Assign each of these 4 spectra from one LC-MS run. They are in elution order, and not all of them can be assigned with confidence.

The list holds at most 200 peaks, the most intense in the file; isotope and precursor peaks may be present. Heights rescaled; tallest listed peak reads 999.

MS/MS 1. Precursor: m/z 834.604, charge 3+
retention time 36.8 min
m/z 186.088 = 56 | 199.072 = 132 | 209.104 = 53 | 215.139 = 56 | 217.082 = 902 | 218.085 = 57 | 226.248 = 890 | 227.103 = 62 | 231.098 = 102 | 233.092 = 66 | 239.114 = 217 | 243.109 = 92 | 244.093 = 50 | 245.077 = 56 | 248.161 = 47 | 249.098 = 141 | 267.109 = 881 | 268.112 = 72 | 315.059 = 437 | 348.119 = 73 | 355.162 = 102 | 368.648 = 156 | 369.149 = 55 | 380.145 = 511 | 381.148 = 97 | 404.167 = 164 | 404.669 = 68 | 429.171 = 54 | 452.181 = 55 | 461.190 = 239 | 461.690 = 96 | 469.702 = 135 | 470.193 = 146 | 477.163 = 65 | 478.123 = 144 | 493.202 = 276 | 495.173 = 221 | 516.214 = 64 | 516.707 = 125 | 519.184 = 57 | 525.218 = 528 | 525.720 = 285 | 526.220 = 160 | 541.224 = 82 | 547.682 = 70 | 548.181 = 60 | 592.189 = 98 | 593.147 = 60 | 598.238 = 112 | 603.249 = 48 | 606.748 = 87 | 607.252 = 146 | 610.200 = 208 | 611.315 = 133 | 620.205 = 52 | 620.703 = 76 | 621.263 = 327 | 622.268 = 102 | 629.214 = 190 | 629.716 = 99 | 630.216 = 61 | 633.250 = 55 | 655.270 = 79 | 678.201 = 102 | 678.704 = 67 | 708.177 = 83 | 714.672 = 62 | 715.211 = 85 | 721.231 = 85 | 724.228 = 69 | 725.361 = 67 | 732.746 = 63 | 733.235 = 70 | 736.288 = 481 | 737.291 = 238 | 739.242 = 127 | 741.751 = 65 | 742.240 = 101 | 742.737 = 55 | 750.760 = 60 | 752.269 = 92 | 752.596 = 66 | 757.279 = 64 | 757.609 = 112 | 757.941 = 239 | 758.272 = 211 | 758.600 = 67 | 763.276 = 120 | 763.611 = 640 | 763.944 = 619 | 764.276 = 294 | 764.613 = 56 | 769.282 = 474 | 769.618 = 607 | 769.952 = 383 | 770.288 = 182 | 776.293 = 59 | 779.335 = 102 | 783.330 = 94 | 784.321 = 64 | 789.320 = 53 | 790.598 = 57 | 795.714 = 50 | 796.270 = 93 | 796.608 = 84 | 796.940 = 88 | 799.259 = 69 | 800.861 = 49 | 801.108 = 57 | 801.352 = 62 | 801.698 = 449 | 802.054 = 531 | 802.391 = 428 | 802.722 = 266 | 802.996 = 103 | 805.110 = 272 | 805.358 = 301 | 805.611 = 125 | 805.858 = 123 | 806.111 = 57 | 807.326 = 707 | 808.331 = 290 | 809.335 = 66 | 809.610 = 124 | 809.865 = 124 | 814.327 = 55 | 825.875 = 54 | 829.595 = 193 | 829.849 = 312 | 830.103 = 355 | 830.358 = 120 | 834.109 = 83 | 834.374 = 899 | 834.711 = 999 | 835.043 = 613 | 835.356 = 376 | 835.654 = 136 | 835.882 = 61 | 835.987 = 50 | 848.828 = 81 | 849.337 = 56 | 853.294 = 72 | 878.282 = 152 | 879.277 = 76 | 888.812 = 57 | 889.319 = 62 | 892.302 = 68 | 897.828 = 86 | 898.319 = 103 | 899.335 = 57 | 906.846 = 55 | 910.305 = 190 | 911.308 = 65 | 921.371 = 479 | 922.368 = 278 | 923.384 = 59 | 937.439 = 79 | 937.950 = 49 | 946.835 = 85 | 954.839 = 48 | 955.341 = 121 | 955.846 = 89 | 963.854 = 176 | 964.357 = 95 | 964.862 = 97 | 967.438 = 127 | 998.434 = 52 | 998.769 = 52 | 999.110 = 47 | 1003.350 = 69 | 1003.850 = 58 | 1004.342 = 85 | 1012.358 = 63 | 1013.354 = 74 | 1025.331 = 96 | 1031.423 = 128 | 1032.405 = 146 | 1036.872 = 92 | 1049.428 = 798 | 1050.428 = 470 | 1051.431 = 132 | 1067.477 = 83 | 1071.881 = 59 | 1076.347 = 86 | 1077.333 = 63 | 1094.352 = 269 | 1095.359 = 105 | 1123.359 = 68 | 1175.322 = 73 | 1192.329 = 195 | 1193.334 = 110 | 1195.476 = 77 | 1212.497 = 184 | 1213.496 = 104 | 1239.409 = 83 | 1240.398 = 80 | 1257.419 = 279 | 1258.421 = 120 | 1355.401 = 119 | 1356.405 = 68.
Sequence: HEPEQDANQYS[+79.9663]DGNEDDYS[+79.9663]E - near certain, 99%
PTMs: phosphorylation on S11 and phosphorylation on S19
Fragment assignments:
  186.088 int(AN)
  217.082 y2-H3PO4
  218.085 y2-H3PO4 M+1
  227.103 int(EP)
  239.114 a2
  243.109 int(NQ)
  244.093 int(QD)
  245.077 int(ED)
  249.098 b2-H2O
  267.109 b2
  268.112 b2 M+1
  315.059 y2
  355.162 int(PEQ)
  368.648 b6²⁺
  369.149 b6²⁺ M+1
  380.145 y3-H3PO4
  381.148 y3-H3PO4 M+1
  404.167 b7²⁺
  404.669 b7²⁺ M+1
  429.171 int(QDAN)
  452.181 b8-H2O²⁺
  461.190 b8²⁺
  461.690 b8²⁺ M+1
  478.123 y3
  493.202 b4
  495.173 y4-H3PO4
  516.214 b9-H2O²⁺
  516.707 b9-NH3²⁺
  525.218 b9²⁺
  525.720 b9²⁺ M+1
  526.220 b9²⁺ M+2
  541.224 int(PEQDA)
  593.147 y4
  598.238 b10-NH3²⁺
  603.249 b5-H2O
  606.748 b10²⁺
  610.200 y5-H3PO4
  621.263 b5
  622.268 b5 M+1
  655.270 int(PEQDAN)
  708.177 y5
  736.288 b6
  737.291 b6 M+1
  739.242 y6-H3PO4
  779.335 a7
  789.320 b7-H2O
  807.326 b7
  808.331 b7 M+1
  809.335 b7 M+2
  848.828 b15-H3PO4²⁺
  849.337 b15-H3PO4²⁺ M+1
  888.812 b15-H2O²⁺
  889.319 b15-H2O²⁺ M+1
  910.305 y8-H3PO4
  911.308 y8-H3PO4 M+1
  921.371 b8
  922.368 b8 M+1
  963.854 b17-H3PO4²⁺
  964.357 b17-H3PO4²⁺ M+1
  964.862 b17-H3PO4²⁺ M+2
  1025.331 y9-H3PO4
  1031.423 b9-H2O
  1032.405 b9-NH3
  1049.428 b9
  1050.428 b9 M+1
  1051.431 b9 M+2
  1192.329 y10-H3PO4
  1193.334 y10-H3PO4 M+1
  1195.476 b10-NH3
  1212.497 b10
  1213.496 b10 M+1
  1355.401 y11-H3PO4
  1356.405 y11-H3PO4 M+1

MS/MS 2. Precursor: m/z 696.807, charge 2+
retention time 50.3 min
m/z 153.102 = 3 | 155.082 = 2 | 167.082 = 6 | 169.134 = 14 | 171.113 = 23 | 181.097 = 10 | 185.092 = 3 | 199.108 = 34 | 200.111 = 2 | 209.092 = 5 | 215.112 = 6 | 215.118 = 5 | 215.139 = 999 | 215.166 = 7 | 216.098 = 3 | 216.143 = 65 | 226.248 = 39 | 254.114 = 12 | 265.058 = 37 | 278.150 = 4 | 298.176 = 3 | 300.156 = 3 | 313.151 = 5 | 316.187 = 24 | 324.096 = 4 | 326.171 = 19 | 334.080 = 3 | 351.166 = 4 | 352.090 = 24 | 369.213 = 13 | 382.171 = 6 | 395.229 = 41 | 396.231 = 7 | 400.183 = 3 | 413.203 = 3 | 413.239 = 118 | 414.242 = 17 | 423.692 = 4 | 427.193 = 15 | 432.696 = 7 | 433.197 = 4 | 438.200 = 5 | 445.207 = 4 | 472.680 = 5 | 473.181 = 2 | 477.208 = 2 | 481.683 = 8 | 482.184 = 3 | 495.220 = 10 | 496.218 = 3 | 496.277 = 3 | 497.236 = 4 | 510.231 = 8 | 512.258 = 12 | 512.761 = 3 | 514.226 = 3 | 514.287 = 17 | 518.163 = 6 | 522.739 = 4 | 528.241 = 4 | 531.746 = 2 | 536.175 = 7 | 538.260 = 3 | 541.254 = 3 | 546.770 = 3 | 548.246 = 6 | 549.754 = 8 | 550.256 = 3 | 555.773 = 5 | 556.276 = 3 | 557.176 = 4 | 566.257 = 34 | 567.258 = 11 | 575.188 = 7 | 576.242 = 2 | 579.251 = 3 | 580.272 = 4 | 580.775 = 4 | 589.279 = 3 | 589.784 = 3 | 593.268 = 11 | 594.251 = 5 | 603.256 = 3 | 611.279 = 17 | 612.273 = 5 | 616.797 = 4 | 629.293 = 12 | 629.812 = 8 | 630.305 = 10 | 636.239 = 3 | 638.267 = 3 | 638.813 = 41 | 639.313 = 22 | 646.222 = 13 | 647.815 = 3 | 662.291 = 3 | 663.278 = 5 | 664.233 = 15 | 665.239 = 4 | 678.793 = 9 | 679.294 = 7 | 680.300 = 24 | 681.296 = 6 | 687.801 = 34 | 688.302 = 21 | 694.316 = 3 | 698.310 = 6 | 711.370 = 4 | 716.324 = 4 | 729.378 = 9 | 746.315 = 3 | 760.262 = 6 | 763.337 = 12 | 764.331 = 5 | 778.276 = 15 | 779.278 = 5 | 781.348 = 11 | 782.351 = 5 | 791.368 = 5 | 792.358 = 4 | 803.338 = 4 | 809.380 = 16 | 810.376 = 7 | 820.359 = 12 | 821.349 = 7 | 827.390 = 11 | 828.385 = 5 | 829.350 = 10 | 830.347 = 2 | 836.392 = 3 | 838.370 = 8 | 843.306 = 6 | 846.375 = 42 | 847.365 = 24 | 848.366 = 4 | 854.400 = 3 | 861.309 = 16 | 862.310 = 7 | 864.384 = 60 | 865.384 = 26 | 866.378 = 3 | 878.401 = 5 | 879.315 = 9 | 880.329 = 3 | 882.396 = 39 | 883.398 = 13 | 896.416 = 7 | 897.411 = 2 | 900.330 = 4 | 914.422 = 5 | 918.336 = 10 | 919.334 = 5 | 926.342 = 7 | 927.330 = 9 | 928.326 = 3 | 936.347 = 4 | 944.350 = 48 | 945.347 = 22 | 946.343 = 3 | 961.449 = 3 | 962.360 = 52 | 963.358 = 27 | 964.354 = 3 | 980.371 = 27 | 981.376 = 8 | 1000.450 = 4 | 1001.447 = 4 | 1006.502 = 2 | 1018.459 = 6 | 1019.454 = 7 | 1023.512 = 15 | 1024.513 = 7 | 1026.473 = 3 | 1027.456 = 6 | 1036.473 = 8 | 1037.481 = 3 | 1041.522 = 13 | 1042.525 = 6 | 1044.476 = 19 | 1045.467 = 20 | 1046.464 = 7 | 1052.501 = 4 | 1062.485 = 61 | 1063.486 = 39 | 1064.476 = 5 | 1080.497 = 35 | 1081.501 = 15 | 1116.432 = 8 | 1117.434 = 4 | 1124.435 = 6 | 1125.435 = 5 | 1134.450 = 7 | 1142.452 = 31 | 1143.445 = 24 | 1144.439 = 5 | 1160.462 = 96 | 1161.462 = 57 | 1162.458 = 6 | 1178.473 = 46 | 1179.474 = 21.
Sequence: S[+79.9663]PSPSGANTTPTPV - very likely, 85%; SPS[+79.9663]PSGANTTPTPV - long shot, 10%
Same sequence; the site is what is uncertain.
PTMs: phosphorylation on S1
Fragment assignments for the leading candidate:
  167.082 b2-H3PO4
  171.113 int(TP-CO)
  181.097 int(TP-H2O)
  185.092 int(PS)
  199.108 int(TP)
  200.111 int(TP) M+1
  215.139 y2
  216.098 int(NT)
  216.143 y2 M+1
  254.114 b3-H3PO4
  265.058 b2
  298.176 y3-H2O
  300.156 int(TTP)
  313.151 int(PSGA)
  316.187 y3
  324.096 a3
  334.080 b3-H2O
  351.166 b4-H3PO4
  352.090 b3
  395.229 y4-H2O
  396.231 y4-H2O M+1
  413.239 y4
  414.242 y4 M+1
  427.193 int(PSGAN)
  438.200 b5-H3PO4
  495.220 b6-H3PO4
  496.277 y5-H2O
  497.236 int(PSPSGA)
  514.287 y5
  518.163 b5-H2O
  528.241 int(PSGANT)
  536.175 b5
  566.257 b7-H3PO4
  567.258 b7-H3PO4 M+1
  575.188 b6-H2O
  636.239 a7
  646.222 b7-H2O
  647.815 precursor-H3PO4²⁺
  664.233 b7
  665.239 b7 M+1
  680.300 b8-H3PO4
  687.801 precursor-H2O²⁺
  688.302 precursor-H2O²⁺ M+1
  711.370 y7-H2O
  729.378 y7
  760.262 b8-H2O
  778.276 b8
  779.278 b8 M+1
  781.348 b9-H3PO4
  782.351 b9-H3PO4 M+1
  861.309 b9-H2O
  862.310 b9-H2O M+1
  882.396 b10-H3PO4
  883.398 b10-H3PO4 M+1
  962.360 b10-H2O
  963.358 b10-H2O M+1
  964.354 b10-H2O M+2
  980.371 b10
  981.376 b10 M+1
  1023.512 y11-H2O
  1024.513 y11-H2O M+1
  1041.522 y11
  1042.525 y11 M+1
  1080.497 b12-H3PO4
  1081.501 b12-H3PO4 M+1
  1160.462 b12-H2O
  1161.462 b12-H2O M+1
  1162.458 b12-H2O M+2
  1178.473 b12
  1179.474 b12 M+1

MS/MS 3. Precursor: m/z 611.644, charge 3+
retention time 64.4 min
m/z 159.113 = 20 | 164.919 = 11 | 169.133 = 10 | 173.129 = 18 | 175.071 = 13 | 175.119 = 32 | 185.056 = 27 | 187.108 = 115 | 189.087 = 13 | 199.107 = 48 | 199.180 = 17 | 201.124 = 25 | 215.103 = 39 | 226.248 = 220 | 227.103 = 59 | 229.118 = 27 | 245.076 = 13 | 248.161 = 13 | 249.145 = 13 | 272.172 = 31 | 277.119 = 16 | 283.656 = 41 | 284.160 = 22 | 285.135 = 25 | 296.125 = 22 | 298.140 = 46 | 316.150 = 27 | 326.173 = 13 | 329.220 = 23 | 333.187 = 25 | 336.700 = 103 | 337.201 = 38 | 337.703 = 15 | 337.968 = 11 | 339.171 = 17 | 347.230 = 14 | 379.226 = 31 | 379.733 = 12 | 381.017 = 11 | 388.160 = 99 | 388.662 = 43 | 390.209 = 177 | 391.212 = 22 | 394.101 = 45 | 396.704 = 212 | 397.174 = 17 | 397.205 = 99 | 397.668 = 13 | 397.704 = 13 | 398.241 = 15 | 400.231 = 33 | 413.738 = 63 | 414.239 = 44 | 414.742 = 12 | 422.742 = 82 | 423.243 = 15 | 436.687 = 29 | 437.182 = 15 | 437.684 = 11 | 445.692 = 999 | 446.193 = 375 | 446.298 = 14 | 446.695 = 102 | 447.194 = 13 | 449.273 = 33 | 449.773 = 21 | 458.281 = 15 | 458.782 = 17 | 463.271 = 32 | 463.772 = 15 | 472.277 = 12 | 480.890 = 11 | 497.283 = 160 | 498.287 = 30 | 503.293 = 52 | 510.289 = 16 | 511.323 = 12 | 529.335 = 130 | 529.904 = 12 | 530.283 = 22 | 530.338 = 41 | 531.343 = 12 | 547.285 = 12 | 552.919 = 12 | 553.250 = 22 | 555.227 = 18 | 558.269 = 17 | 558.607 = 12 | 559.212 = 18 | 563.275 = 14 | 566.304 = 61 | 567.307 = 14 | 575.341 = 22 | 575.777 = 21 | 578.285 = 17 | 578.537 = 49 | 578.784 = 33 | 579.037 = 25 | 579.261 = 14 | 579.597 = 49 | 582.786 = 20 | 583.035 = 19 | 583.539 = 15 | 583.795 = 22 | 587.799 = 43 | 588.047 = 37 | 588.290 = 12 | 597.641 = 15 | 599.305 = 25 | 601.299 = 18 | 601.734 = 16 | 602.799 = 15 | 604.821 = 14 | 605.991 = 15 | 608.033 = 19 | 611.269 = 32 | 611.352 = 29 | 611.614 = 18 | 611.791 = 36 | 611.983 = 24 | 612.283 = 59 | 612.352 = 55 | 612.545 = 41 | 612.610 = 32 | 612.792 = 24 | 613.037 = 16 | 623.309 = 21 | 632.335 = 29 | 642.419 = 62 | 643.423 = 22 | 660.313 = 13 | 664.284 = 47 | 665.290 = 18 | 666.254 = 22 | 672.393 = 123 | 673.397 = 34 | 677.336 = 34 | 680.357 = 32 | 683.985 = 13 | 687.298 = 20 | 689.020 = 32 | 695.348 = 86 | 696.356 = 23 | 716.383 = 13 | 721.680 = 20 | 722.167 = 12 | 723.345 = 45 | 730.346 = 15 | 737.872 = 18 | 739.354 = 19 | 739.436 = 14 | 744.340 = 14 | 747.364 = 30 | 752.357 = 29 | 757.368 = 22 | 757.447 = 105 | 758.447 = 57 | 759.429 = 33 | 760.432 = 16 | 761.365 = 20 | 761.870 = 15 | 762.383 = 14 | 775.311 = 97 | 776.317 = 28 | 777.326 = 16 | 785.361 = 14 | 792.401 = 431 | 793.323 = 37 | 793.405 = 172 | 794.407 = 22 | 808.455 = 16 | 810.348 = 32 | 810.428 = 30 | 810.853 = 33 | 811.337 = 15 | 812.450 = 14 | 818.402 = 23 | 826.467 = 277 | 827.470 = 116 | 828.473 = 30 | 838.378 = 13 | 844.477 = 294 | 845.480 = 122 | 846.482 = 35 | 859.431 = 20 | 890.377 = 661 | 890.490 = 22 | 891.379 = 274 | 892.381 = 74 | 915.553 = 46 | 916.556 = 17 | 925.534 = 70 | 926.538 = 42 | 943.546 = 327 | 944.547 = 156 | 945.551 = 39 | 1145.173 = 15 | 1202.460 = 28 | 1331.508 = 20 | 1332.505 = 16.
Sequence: KVTSIIDSVPES[+79.9663]PQRP - near certain, 99%
PTMs: phosphorylation on S12
Fragment assignments:
  159.113 int(SV-CO)
  173.129 int(VT-CO)
  187.108 int(SV)
  189.087 int(TS)
  199.107 int(PE-CO)
  201.124 int(VT)
  227.103 int(PE)
  229.118 int(ID)
  249.145 y4²⁺
  272.172 y2
  283.656 y5-H3PO4²⁺
  284.160 int(SVP)
  298.140 int(IDS-H2O)
  316.150 int(IDS)
  326.173 int(VPE)
  329.220 b3
  379.226 b7²⁺
  388.160 y6-H2O²⁺
  388.662 y6-H2O²⁺ M+1
  394.101 int(PES[+79.9663])
  396.704 y7-H3PO4²⁺
  397.205 y7-H3PO4²⁺ M+1
  397.704 y7-H3PO4²⁺ M+2
  398.241 b4-H2O
  400.231 y3
  413.738 b8-H2O²⁺
  414.239 b8-H2O²⁺ M+1
  414.742 b8-H2O²⁺ M+2
  422.742 b8²⁺
  423.243 b8²⁺ M+1
  436.687 y7-H2O²⁺
  437.182 y7-NH3²⁺
  437.684 y7-NH3²⁺ M+1
  445.692 y7²⁺
  446.193 y7²⁺ M+1
  446.695 y7²⁺ M+2
  447.194 y7²⁺ M+3
  463.271 b9-H2O²⁺
  463.772 b9-H2O²⁺ M+1
  472.277 b9²⁺
  497.283 y4
  498.287 y4 M+1
  511.323 b5-H2O
  529.335 b5
  530.338 b5 M+1
  531.343 b5 M+2
  566.304 y5-H3PO4
  567.307 y5-H3PO4 M+1
  642.419 b6
  643.423 b6 M+1
  660.313 b12-NH3²⁺
  664.284 y5
  665.290 y5 M+1
  695.348 y6-H3PO4
  696.356 y6-H3PO4 M+1
  739.436 b7-H2O
  744.340 y13-NH3²⁺
  757.447 b7
  758.447 b7 M+1
  775.311 y6-H2O
  776.317 y6-H2O M+1
  777.326 y6-H2O M+2
  792.401 y7-H3PO4
  793.323 y6
  793.405 y7-H3PO4 M+1
  794.407 y7-H3PO4 M+2
  826.467 b8-H2O
  827.470 b8-H2O M+1
  828.473 b8-H2O M+2
  844.477 b8
  845.480 b8 M+1
  846.482 b8 M+2
  859.431 b15²⁺
  890.377 y7
  891.379 y7 M+1
  892.381 y7 M+2
  915.553 a9
  916.556 a9 M+1
  925.534 b9-H2O
  926.538 b9-H2O M+1
  943.546 b9
  944.547 b9 M+1
  945.551 b9 M+2

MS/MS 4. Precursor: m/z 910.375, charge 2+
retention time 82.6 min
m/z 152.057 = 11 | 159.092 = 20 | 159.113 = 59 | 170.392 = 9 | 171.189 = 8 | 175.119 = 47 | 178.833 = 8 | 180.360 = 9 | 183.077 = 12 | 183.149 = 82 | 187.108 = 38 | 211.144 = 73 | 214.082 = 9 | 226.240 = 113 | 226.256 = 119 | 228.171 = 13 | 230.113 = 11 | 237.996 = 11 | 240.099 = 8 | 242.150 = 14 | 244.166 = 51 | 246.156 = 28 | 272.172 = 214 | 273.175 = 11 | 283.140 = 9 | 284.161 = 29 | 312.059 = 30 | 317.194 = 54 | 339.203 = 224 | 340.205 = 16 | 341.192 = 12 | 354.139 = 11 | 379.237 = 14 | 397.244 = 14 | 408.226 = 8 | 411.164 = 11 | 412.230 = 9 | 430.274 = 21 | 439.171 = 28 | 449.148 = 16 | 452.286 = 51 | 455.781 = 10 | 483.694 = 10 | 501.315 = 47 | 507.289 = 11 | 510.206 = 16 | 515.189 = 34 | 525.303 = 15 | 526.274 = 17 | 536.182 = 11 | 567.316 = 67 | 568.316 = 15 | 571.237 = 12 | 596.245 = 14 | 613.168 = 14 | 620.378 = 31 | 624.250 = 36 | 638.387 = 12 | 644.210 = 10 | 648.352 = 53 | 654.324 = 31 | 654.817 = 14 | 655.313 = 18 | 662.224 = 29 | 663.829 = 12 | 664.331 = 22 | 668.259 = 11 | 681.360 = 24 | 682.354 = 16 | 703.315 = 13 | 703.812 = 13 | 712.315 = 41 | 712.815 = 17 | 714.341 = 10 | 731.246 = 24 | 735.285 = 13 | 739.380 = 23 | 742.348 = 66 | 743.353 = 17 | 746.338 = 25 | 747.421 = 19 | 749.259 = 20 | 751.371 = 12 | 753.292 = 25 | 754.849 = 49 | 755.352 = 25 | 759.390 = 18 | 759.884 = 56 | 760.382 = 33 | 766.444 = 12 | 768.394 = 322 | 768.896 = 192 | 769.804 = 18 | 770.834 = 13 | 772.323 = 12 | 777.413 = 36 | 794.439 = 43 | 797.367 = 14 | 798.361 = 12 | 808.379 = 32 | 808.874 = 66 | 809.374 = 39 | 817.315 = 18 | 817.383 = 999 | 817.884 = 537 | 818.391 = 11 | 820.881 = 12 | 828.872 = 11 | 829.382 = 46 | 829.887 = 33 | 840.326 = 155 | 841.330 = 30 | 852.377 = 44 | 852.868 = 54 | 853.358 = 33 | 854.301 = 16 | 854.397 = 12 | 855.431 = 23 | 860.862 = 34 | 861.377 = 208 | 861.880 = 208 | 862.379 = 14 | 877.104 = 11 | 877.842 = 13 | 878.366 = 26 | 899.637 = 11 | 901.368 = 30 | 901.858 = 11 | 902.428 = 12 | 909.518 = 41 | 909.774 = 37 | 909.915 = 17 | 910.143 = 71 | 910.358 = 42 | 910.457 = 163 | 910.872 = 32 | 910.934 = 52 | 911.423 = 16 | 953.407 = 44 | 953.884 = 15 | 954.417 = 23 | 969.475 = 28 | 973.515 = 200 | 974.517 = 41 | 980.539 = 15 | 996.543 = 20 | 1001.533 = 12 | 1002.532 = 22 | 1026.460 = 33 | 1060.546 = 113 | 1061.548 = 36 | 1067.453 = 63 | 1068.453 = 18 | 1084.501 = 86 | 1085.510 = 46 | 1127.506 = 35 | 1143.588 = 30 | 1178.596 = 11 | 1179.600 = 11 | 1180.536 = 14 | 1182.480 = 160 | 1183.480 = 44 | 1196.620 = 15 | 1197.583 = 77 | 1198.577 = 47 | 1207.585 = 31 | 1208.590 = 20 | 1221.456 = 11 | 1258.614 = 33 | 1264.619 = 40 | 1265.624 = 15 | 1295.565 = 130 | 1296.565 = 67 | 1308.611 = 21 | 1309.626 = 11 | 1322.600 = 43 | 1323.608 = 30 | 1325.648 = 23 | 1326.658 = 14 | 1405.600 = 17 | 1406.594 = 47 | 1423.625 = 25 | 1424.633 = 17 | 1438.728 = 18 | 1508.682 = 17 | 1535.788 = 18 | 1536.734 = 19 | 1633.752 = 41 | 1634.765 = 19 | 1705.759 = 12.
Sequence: S[+79.9663]GSWDM[+15.9949]SPEVM[+15.9949]ALAAR - likely, 65%; SGS[+79.9663]WDM[+15.9949]SPEVM[+15.9949]ALAAR - long shot, 30%
Same sequence; the site is what is uncertain.
Fragment assignments for the leading candidate:
  159.092 imm(W)
  175.119 y1
  214.082 b3-H3PO4
  246.156 y2
  312.059 b3
  317.194 y3
  430.274 y4
  501.315 y5
  515.189 b5-H3PO4
  613.168 b5
  648.352 y6
  662.224 b6-H3PO4
  746.338 y13-NH3²⁺
  747.421 y7
  749.259 b7-H3PO4
  754.849 y13²⁺
  755.352 y13²⁺ M+1
  861.377 precursor-H3PO4²⁺
  861.880 precursor-H3PO4²⁺ M+1
  862.379 precursor-H3PO4²⁺ M+2
  901.368 precursor-H2O²⁺
  901.858 precursor-NH3²⁺
  909.518 y9-CH4SO
  973.515 y9
  974.517 y9 M+1
  996.543 y10-CH4SO
  1060.546 y10
  1061.548 y10 M+1
  1143.588 y11-CH4SO
  1207.585 y11
  1208.590 y11 M+1
  1221.456 b11-H3PO4
  1258.614 y12-CH4SO
  1322.600 y12
  1323.608 y12 M+1
  1508.682 y13

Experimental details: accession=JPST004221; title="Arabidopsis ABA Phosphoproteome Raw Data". Organism: Arabidopsis thaliana. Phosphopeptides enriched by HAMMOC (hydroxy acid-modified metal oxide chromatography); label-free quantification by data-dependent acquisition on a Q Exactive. The sample: strain: Col-0; genotype: wild type; material: root; treatment: abscisic acid (ABA); dose: 50 µM; time: 0 min; extract: phosphopeptide enrichment (HAMMOC). Cleaved with trypsin. Spectra were recorded on Q Exactive using HCD fragmentation.